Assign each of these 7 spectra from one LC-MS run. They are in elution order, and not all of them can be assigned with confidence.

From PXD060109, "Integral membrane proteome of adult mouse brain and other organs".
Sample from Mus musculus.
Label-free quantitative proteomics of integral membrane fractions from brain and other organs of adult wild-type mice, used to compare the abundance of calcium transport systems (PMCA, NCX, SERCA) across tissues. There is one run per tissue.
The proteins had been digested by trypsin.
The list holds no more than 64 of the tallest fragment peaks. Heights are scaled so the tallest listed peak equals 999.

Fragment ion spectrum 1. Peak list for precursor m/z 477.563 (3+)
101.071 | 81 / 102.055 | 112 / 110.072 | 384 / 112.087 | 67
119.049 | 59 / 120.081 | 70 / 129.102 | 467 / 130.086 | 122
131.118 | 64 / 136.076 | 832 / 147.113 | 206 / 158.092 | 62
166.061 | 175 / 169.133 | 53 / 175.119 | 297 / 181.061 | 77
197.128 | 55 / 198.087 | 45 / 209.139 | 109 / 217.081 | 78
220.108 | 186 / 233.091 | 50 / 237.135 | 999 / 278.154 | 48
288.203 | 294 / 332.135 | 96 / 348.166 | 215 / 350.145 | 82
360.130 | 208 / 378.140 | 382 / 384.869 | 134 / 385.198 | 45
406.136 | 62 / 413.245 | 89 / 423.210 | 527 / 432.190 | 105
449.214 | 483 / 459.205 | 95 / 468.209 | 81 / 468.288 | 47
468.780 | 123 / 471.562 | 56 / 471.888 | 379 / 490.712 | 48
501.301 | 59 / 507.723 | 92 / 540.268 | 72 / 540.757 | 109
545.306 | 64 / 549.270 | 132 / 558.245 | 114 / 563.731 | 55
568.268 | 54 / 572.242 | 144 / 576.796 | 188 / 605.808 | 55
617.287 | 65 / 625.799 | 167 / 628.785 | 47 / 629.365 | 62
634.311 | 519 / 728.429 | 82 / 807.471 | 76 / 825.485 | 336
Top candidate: YDH(cam)QREQELR
Assignment confidence: low, 55%
Competing matches: YDHQRE(cam)QELR - very low, 15%; something else - very low, 30%
Fragment assignments under the best match: 101.071 is imm Q | 102.055 is imm E | 110.072 is imm H | 112.087 is imm R-NH3 | 136.076 is imm Y | 158.092 is y1-NH3 | 175.119 is y1 | 288.203 is y2 | 384.869 is y8³⁺ | 423.210 is y9³⁺ | 471.562 is precursor-H2O³⁺ | 471.888 is precursor-NH3³⁺ | 507.723 is b7²⁺ | 545.306 is y4 | 563.731 is b8-NH3²⁺ | 572.242 is b8²⁺ | 576.796 is y8²⁺ | 625.799 is y9-NH3²⁺ | 628.785 is b9²⁺ | 634.311 is y9²⁺

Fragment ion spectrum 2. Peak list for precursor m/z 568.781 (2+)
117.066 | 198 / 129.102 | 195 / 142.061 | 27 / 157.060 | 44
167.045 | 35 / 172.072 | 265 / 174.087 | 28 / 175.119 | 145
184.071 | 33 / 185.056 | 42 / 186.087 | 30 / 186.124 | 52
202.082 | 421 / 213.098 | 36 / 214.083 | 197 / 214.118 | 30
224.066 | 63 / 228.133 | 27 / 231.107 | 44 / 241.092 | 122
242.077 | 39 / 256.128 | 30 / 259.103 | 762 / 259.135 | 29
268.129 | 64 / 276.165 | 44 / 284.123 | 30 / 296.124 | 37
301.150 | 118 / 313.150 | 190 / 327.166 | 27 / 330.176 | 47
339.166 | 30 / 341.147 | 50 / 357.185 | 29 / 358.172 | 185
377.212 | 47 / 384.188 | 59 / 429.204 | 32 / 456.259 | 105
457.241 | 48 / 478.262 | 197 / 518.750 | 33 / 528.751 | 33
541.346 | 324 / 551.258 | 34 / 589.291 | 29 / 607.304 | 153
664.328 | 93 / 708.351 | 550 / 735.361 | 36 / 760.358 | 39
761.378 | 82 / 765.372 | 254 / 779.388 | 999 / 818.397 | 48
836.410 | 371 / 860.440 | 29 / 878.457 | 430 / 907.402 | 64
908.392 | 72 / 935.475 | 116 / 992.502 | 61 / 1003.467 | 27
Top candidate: (cam)-SNVATETTTR
Assignment confidence: medium, 80%
Competing matches: something else - very low, 20%
Fragment assignments: 117.066 is a1 | 175.119 is y1 | 186.124 is internal-NV-CO | 214.118 is internal-NV | 231.107 is a2 | 241.092 is b2-H2O | 242.077 is b2-NH3 | 259.103 is b2 | 276.165 is y2 | 330.176 is a3 | 341.147 is b3-NH3 | 358.172 is b3 | 377.212 is y3 | 429.204 is b4 | 478.262 is y4 | 589.291 is y5-H2O | 607.304 is y5 | 708.351 is y6 | 761.378 is y7-H2O | 779.388 is y7 | 860.440 is y8-H2O | 878.457 is y8 | 992.502 is y9

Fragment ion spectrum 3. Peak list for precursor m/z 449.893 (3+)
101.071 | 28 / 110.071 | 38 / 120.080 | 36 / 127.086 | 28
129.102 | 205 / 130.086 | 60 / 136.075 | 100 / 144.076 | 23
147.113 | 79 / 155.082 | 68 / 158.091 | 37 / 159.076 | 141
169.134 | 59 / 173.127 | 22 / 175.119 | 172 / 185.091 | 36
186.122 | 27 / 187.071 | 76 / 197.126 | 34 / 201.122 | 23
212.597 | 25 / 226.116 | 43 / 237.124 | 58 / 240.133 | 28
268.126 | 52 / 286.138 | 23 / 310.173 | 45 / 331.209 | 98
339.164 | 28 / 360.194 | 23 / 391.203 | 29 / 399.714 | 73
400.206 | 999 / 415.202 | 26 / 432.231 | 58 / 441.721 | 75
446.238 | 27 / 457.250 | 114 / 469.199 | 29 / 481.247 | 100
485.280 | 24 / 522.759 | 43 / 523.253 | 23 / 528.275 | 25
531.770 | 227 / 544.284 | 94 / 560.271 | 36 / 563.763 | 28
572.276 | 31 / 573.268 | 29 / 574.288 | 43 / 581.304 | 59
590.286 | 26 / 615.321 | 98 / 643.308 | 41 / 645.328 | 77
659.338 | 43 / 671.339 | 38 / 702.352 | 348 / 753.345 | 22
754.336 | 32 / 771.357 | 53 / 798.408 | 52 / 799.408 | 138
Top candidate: DAVTYTEH(cam)AKR
Assignment confidence: low, 45%
Competing matches: DAVTYTEHAK(cam)R - very low, 15%; DAVTYTE(cam)HAKR - very low, 15%; something else - very low, 25%
Fragment assignments under the best match: 110.071 is imm H | 136.075 is imm Y | 158.091 is y1-NH3 | 159.076 is a2 | 175.119 is y1 | 187.071 is b2 | 268.126 is b3-H2O | 286.138 is b3 | 391.203 is y6-NH3²⁺ | 399.714 is y6²⁺ | 481.247 is y7²⁺ | 522.759 is y8-H2O²⁺ | 523.253 is y8-NH3²⁺ | 531.770 is y8²⁺ | 581.304 is y9²⁺

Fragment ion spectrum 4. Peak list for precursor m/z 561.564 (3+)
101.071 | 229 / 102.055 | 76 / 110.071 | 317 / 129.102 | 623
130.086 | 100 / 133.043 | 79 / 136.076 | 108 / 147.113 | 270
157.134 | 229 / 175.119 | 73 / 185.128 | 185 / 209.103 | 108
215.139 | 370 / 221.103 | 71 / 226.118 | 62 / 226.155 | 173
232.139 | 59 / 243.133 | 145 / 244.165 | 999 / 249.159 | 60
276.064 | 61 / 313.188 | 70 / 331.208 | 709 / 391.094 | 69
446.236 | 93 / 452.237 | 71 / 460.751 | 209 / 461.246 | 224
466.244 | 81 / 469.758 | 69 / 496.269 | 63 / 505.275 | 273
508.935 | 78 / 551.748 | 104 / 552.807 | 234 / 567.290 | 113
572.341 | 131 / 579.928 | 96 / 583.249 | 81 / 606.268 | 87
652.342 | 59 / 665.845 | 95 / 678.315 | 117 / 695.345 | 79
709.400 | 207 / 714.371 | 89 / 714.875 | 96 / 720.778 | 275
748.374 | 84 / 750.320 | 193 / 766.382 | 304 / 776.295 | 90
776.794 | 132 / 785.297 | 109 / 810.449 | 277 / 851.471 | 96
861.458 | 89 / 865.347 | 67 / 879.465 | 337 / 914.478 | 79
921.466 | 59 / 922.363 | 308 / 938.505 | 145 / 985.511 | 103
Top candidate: none found

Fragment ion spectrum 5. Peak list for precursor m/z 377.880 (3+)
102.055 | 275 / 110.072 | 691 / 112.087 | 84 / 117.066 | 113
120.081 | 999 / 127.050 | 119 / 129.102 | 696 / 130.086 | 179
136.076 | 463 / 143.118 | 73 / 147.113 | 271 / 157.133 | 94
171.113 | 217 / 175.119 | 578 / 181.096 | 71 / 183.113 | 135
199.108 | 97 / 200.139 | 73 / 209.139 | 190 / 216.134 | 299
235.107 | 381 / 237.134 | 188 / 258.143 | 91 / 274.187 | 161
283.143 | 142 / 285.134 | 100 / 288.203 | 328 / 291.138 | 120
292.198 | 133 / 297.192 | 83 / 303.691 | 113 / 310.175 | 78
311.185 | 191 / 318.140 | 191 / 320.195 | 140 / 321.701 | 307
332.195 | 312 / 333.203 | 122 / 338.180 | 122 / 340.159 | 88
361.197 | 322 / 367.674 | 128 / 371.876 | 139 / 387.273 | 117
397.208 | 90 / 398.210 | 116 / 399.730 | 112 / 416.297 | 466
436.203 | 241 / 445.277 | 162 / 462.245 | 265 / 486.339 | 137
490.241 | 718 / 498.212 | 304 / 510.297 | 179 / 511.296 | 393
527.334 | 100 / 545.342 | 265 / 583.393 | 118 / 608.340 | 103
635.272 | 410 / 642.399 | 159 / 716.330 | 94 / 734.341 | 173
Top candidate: (cam)-RFEPEKLR
Assignment confidence: low, 60%
Competing matches: RFE(cam)PEKLR - very low, 5%; something else - very low, 35%
Fragment assignments under the best match: 102.055 is imm E | 112.087 is imm R-NH3 | 120.081 is imm F | 175.119 is y1 | 200.139 is y3-NH3²⁺ | 288.203 is y2 | 321.701 is y5²⁺ | 333.203 is a2 | 361.197 is b2 | 371.876 is precursor-H2O³⁺ | 416.297 is y3 | 462.245 is a3 | 490.241 is b3 | 527.334 is y4-H2O | 545.342 is y4 | 642.399 is y5 | 716.330 is b5

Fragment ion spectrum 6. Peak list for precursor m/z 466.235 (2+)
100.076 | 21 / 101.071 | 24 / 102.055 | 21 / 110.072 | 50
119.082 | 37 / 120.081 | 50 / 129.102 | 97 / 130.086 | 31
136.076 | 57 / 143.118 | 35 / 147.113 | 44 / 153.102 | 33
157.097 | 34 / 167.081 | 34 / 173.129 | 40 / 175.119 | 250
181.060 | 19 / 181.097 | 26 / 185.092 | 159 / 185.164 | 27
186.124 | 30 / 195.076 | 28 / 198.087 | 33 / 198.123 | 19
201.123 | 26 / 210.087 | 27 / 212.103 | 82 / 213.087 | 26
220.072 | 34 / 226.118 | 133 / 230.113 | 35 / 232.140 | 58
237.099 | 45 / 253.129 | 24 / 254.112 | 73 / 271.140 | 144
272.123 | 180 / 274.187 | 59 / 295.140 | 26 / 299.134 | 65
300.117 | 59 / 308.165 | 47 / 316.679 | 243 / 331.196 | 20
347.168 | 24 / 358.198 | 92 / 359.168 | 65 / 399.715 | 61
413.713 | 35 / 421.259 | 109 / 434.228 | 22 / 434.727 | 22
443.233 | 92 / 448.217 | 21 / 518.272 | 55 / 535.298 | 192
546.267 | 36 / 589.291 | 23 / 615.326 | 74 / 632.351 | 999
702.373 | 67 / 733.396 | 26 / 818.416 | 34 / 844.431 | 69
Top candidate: N(-nh3)TTPNFVR
Assignment confidence: medium, 75%
Competing matches: something else - very low, 25%
Fragment assignments: 120.081 is imm F | 175.119 is y1 | 181.060 is b2-H2O | 212.103 is internal-PN | 272.123 is a3 | 274.187 is y2 | 300.117 is b3 | 308.165 is y5-NH3²⁺ | 316.679 is y5²⁺ | 358.198 is y6-H2O²⁺ | 359.168 is internal-PNF | 421.259 is y3 | 518.272 is y4-NH3 | 535.298 is y4 | 615.326 is y5-NH3 | 632.351 is y5 | 733.396 is y6

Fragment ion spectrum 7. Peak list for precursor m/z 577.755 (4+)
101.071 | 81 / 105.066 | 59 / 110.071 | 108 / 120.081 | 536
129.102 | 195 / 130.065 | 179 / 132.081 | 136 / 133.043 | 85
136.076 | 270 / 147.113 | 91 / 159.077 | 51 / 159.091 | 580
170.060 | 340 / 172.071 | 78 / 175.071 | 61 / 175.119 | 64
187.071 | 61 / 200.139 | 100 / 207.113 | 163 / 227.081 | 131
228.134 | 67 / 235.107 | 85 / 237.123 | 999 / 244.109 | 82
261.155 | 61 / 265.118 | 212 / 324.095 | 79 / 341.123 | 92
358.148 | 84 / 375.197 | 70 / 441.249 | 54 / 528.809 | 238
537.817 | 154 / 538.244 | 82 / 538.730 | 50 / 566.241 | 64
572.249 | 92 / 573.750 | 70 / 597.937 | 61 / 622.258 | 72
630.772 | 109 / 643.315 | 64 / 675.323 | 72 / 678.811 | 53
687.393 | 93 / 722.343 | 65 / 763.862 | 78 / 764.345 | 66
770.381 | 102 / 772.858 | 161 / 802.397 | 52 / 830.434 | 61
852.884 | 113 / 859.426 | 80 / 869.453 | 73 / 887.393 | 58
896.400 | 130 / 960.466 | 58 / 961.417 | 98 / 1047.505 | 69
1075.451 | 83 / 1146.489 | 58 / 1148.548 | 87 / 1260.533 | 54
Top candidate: EQSIC(cam)AAEEQPTEDGQSDANK as its M+1 isotope
Assignment confidence: low, 40%
Competing matches: something else - low, 60%
Fragment assignments: 101.071 is imm Q | 129.102 is y1-H2O | 133.043 is imm C(cam) | 147.113 is y1 | 261.155 is y2 | 572.249 is y11-H2O²⁺ | 1146.489 is b10